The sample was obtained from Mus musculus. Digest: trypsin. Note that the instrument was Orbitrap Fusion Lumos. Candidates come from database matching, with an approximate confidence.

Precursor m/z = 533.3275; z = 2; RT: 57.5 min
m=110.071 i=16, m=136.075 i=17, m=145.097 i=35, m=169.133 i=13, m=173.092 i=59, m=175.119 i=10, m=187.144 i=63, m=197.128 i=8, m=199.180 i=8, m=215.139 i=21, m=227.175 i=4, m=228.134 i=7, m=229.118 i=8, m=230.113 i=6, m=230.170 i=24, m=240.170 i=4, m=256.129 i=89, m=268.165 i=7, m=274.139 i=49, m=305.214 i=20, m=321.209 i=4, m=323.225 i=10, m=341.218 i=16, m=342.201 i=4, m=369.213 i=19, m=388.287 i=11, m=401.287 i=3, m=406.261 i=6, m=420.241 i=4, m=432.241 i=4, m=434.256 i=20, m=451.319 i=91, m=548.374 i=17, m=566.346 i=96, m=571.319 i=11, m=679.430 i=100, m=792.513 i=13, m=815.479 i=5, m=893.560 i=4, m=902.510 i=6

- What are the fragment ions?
  451.32 y1
566.35 y2
679.43 y3
792.51 y4
893.56 y5
173.09 b2
274.14 b3
256.13 b3-H2O
369.21 b4-H2O
145.10 a2
187.14 internal-TI-CO
197.13 internal-TI-H2O
199.18 internal-IL-CO
215.14 internal-TI
227.18 internal-IL
229.12 internal-LD
342.20 internal-ILD
305.21 cleaved tag

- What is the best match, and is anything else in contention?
  TATILDK[TMTpro] - near certain, 98%

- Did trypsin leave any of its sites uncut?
  None present.

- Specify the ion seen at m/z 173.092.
  m/z 173.092 is identified as b2, representing the first 2 residues (TA), charge 1+.